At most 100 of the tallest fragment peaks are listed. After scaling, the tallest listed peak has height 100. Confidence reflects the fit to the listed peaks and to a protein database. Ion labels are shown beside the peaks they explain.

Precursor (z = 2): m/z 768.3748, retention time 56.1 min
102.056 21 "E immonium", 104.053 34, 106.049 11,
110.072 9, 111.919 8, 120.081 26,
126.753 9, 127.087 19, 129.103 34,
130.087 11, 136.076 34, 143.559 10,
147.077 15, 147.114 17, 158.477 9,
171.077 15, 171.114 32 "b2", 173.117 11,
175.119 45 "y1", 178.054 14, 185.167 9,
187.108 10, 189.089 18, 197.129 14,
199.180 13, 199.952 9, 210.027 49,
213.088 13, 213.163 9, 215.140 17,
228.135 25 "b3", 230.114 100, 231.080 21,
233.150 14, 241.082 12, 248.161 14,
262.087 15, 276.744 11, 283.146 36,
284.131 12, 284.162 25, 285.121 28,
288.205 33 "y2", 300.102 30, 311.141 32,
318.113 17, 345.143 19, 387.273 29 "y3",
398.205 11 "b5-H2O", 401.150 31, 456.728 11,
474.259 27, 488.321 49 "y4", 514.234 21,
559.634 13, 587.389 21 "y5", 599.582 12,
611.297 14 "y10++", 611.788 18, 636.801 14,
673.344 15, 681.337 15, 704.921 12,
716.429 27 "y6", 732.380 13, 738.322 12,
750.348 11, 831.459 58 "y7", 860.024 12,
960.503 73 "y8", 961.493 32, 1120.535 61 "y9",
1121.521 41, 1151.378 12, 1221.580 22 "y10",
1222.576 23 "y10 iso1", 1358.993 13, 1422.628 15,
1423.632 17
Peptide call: IGGSTC[Carbamidomethyl]EDEVTVLR
Estimated confidence: firm, 99%
Runners-up: -
Modifications: carbamidomethylation on C6
Chemical formula: C62H106N18O25S
Theoretical neutral mass: 1534.7297 Da
Precursor mass error: +3.5 ppm
Intensity explained: 31%
Cleavages seen: 12 of 13
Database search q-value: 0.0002
Order taken from the database: I1-G2

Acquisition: Sample origin: Marchantia polymorpha. Proteins were digested with trypsin. Acquisition details: instrument Q Exactive, fragmentation HCD.